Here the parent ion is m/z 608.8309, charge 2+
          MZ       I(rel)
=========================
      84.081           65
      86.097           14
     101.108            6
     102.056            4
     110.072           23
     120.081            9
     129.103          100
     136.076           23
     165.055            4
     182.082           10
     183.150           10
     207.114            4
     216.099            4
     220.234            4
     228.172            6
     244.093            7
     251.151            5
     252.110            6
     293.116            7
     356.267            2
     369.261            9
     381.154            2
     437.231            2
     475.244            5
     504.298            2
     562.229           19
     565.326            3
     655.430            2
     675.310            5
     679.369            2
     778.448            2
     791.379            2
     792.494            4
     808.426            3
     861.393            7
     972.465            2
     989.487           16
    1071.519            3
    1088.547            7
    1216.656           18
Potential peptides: {"KVKWLHNEY": "99%"}
Modified residues: none
Precursor error: +5.9 ppm
Bond coverage: 7 of 8
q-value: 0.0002
From protein: Protein unc-13 homolog B (UNC13B, O14795)
Location: 1039-1047
Species: Homo sapiens
Neutral mass: 1215.647 Da
Order taken from the database: N7-E8
Peak identities:
  84.081 K-NH3 immonium
  86.097 L/I immonium
  101.108 a1+
  102.056 E immonium
  110.072 H immonium
  136.076 Y immonium
  182.082 y1+
  228.172 b2+
  293.116 y2-H2O+
  356.267 b3+
  381.154 internal HNE
  437.231 internal WLH
  562.229 y4+
  565.326 internal KWLH
  655.430 b5+
  675.310 y5+
  792.494 b6+
  861.393 y6+
  972.465 y7-NH3+
  989.487 y7+
  1071.519 y8-NH3+
  1088.547 y8+
  1216.656 precursor+

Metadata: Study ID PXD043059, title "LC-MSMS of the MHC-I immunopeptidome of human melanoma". Sample from Homo sapiens. Tissue or cell lysis in CHAPS buffer, MHC I immunoprecipitation with W6/32 antibody beads, acid elution, C18 stage-tip peptide isolation; nanoLC-MS/MS on Orbitrap (Q Exactive HF / HF-X), positive mode, data-dependent acquisition. Recorded for this sample: extract: MHC class I immunoprecipitated peptides. A protease was not used on the sample before the peptides were measured.